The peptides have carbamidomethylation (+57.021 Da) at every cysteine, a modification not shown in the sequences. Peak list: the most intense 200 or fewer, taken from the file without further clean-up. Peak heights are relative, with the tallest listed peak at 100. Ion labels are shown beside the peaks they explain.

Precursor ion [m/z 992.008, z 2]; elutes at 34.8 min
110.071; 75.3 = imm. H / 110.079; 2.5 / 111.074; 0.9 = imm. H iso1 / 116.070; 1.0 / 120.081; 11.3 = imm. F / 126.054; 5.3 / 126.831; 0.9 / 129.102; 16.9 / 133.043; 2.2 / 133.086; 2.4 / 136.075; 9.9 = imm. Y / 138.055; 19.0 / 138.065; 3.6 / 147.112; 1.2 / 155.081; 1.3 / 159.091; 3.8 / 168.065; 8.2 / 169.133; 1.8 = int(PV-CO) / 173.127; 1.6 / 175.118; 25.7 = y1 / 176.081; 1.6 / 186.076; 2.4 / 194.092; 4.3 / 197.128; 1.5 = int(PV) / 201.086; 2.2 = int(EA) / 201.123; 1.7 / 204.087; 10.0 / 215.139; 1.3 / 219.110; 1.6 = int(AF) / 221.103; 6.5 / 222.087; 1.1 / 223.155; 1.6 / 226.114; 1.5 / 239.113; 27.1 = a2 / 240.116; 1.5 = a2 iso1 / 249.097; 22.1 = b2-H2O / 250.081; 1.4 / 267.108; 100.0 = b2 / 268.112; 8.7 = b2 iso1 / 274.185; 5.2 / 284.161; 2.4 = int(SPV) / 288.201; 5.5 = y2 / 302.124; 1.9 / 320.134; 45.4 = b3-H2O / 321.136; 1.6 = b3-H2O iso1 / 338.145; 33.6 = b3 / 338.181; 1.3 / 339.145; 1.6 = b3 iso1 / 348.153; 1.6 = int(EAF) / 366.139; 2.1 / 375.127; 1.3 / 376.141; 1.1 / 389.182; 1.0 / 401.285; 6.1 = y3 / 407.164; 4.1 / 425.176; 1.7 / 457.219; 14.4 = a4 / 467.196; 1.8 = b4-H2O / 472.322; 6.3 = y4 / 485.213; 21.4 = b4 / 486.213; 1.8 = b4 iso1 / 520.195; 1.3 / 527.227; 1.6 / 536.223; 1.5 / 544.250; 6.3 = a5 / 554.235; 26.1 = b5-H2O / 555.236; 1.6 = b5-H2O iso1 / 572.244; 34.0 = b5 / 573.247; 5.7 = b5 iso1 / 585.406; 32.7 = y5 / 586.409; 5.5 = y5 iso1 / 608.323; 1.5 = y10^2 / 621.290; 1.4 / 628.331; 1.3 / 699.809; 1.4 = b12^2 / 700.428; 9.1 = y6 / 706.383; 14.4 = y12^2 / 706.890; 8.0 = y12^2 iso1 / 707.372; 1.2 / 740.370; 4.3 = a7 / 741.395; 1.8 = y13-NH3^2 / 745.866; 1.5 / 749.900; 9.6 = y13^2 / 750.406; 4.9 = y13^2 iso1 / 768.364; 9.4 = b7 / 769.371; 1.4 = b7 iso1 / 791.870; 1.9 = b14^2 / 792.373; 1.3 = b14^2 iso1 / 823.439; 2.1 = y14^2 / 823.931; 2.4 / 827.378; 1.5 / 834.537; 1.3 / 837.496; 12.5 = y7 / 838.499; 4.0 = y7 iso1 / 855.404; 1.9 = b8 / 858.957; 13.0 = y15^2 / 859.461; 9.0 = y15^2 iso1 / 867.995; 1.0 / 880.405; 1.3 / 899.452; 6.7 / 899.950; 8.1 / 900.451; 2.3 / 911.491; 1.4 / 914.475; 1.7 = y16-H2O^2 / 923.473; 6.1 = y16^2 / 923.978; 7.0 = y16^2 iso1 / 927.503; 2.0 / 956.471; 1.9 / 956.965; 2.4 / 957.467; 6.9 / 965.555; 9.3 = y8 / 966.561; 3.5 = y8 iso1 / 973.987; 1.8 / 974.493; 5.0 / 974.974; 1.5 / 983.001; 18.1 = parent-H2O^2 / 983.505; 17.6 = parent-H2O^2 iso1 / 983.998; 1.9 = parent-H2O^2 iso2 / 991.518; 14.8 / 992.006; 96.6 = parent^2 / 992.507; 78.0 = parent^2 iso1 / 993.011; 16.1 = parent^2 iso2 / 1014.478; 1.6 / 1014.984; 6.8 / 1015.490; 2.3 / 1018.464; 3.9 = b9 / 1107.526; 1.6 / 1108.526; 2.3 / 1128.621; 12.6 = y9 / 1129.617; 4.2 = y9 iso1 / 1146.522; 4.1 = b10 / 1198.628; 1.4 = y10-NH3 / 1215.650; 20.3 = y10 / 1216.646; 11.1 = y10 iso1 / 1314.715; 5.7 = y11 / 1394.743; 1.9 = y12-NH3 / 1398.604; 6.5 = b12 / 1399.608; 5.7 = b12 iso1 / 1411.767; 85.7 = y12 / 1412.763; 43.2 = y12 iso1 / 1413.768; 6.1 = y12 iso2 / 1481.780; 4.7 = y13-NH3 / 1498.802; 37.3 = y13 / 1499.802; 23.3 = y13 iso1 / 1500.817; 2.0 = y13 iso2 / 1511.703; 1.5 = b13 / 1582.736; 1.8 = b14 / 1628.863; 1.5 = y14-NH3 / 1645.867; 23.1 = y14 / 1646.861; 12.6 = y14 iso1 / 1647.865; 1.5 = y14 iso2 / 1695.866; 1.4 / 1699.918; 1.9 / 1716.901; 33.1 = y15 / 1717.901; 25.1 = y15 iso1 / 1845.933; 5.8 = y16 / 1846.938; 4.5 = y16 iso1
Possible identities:
- HEAFSPVSYQHDLALLR 0.99
PTMs: none
Elemental formula: C90H135N25O26
Share of listed intensity explained: 86%
Bond coverage: 16 of 16
Protein's organism: Homo sapiens
Observed mass: 1982.001 Da

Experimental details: The analysed material came from Homo sapiens. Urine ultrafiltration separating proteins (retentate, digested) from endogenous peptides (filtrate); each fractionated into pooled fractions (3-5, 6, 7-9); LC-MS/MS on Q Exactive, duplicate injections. Sample conditions: material: urine; clinical group: healthy; extract: protein fraction (ultrafiltration retentate, digested); fraction: fraction 7-9; method: LC-MS/MS, Q Exactive. Fragment ions were generated by HCD.